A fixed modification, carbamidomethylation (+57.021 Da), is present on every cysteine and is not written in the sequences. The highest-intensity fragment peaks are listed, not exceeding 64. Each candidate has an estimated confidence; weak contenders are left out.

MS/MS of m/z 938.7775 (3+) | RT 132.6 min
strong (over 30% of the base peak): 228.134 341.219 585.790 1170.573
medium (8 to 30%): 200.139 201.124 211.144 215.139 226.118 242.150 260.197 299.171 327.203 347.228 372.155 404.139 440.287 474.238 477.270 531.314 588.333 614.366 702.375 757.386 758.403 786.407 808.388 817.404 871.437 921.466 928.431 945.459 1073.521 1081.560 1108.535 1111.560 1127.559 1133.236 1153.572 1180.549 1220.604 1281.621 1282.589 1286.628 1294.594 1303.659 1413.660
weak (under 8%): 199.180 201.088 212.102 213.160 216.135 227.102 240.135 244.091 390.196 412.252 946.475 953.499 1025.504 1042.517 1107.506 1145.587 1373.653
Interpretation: LNIVADMLCGWQDQPQQDNGPSSKL
Estimated confidence: confident, 99%
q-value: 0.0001
Stretches of unproven order: L1-N2, A5-M7, L8-Q12, D13-Q14, P21-S22, K24-L25
Interpreted peaks:
ion	m/z
y11	1170.573
b2	228.134
b3	341.219
y11²⁺	585.790
y7	702.375
y8	817.404
y5	531.314
y13	1413.660
y6	588.333
internal NIV	327.203
y9-NH3	928.431
y10	1073.521
y9	945.459
b4	440.287
b7	757.386
y2	260.197
y3	347.228
internal CGW	404.139
a2	200.139
internal QP	226.118
internal IV	213.160
internal QD	244.091
internal SK	216.135

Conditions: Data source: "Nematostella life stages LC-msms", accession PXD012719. Sample: Nematostella vectensis. The digestion used trypsin. Fragmentation was carried out by HCD, with Q Exactive as the instrument.